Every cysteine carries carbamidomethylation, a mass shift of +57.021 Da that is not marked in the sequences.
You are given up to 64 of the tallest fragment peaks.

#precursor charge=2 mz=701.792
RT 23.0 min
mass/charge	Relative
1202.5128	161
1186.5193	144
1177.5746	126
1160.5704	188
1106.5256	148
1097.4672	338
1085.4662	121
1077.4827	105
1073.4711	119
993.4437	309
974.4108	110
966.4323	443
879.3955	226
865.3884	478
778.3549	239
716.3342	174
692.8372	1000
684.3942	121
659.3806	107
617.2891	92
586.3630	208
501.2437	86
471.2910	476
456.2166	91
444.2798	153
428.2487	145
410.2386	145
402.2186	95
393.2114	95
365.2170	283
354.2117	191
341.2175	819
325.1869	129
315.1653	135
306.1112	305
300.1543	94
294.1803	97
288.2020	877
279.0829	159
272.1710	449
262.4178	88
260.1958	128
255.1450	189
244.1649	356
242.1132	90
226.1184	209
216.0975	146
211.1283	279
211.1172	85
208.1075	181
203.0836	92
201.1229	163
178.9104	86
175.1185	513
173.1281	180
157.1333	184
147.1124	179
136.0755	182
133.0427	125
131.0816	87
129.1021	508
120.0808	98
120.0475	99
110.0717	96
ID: SAM[Oxidation]MSYACGSPPK, probability 0.99
Monoisotopic mass: 1401.5727 Da
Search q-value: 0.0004
Observed mass: 1401.569 Da
Residues the ladder does not order: S1-M3, A7-G9
Assignments: y1 (147.1124) | y2 (244.1649) | y3 (341.2175) | y4 (428.2487) | y7 (716.3342) | y8 (879.3955) | y9 (966.4323) | y10 (1097.4672) | b3 (306.1112) | y1-H2O (129.1021) | y4-H2O (410.2386) | b3-CH4SO (242.1132) | a2 (131.0816) | imm. C(cam) (133.0427) | imm. Y (136.0755)

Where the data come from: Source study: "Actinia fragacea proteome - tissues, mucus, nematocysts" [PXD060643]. Taxonomy: Actinia fragacea. Conditions of this sample: material: nematocysts; extract: SDT buffer protein extract, trypsin digest. Peptides were produced with trypsin as the protease. Instrument | Q Exactive HF.